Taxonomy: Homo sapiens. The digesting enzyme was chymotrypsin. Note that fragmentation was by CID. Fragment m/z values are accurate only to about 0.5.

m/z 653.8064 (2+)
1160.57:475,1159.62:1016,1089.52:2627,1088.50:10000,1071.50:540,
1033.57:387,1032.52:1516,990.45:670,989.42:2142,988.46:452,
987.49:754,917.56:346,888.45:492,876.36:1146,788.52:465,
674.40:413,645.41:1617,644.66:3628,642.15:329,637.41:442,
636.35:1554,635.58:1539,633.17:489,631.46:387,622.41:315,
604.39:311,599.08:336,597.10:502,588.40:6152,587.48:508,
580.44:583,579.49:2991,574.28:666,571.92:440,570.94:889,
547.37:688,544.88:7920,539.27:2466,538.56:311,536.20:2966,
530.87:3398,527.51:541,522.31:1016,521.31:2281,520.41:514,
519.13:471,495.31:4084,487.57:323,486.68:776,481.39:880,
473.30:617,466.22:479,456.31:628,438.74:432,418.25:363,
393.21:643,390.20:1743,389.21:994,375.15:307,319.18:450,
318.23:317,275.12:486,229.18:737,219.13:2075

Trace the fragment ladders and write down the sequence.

Given a precursor m/z of 653.8064 and a charge of 2+, the neutral mass equals 1305.598 Da.

y ions, from the C-terminus, starting at water plus a proton (19.018):
y2 219.13: +200.11 = a mass that would fit A + E, or L/I + S, or T + V
y3 318.23: +99.10 = V
y5 587.48: +269.25 = a mass that would fit L/I + R
y6 674.40: +86.92 = S
y7 788.52: +114.12 = N
y8 917.56: +129.04 = E
y9 1032.52: +114.96 = D
Gap from the last y ion to MH+: 274.09 = a mass that would fit C(+57.02) + N, or H + H

The b series is read from the N-terminus and starts from a proton (1.007):
b2 275.12: +274.11 = a mass that would fit C(+57.02) + N, or H + H
b3 390.20: +115.08 = D
b4 519.13: +128.93 = E
b5 633.17: +114.04 = N
b7 876.36: +243.19 = a mass that would fit D + K/Q, or E + N, or G + W, or R + S
b8 989.42: +113.06 = L/I
b9 1088.50: +99.08 = V
What is left from the last b ion to MH+ less water: 200.09 = a mass that would fit A + E, or L/I + S, or T + V

The complement of y 587.48 lies 156.23 from b 876.36: R

Reading, N- to C-terminus: [gap 274.11]DENSRLV[gap 200.11] (unresolved stretches are given as masses). L stands for leucine or isoleucine, which have the same mass.

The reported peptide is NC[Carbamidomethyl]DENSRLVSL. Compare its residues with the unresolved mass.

The gap of 274.11 is NC[Carbamidomethyl], calculated 274.074.
The gap of 200.11 is SL, calculated 200.116.
Its calculated mass is 1305.598 Da, and the precursor gives 1305.598.

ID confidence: 99%
Peaks accounted for:
1088.50	b9
544.88	b9^2
588.40	b10^2
495.31	b8^2
644.66	precursor-18^2
1089.52	b9 M+1
989.42	b8
219.13	y2
390.20	b3
1032.52	y9
876.36	b7
990.45	b8 M+1
1071.50	b9-17
587.48	y5
633.17	b5
275.12	b2
519.13	b4
788.52	y7
674.40	y6
1033.57	y9 M+1
917.56	y8
318.23	y3